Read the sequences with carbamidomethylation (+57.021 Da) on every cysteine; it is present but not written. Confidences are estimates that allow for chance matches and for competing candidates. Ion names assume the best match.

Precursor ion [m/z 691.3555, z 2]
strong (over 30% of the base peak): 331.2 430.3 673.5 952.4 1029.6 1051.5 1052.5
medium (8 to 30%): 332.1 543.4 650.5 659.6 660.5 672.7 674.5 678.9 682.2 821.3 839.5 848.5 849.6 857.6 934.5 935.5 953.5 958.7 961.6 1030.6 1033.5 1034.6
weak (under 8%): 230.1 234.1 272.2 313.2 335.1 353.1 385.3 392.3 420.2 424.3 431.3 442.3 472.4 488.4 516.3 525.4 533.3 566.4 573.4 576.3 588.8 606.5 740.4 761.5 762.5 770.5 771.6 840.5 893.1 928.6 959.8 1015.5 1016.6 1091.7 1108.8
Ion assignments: 234.1 (y2), 331.2 (y3), 430.3 (y4), 543.4 (y5), 770.5 (y7), 857.6 (y8), 958.7 (y9), 1029.6 (y10), 588.8 (y11 2+), 353.1 (b2), 424.3 (b3), 740.4 (b6), 839.5 (b7), 952.4 (b8), 1051.5 (b9), 335.1 (b2-H2O), 821.3 (b7-H2O), 934.5 (b8-H2O), 1033.5 (b9-H2O), 682.2 (precursor-H2O 2+), 431.3 (y4 isotope), 953.5 (b8 isotope), 959.8 (y9 isotope), 1030.6 (y10 isotope), 1052.5 (b9 isotope)
ID: [+42.0106]-YM[+15.9949]ATSQVLVPSK (90%)
Molecular formula: C61H100N14O20S
Monoisotopic mass: 1380.6959 Da
Error: +0.4 ppm
Share of listed intensity explained: 64%
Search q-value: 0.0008
Order not shown by the fragments: S11-K12

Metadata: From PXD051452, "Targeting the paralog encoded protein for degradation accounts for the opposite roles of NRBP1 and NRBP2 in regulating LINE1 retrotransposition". The sample material stems from Homo sapiens. CHAPS lysis, anti-NRBP1/2 or IgG immunoprecipitation on Protein G Dynabeads, 4–12% Bis-Tris gel, in-gel trypsin digestion; nanoLC C18 on LTQ Orbitrap XL (TOP5) or Orbitrap Elite (TOP25), data-dependent acquisition. Recorded for this sample: strain: MCF-7; material: cells; extract: immunoprecipitate, in-gel trypsin digest. Protease: trypsin. MS2 resolution: low (0.5 m/z tolerance).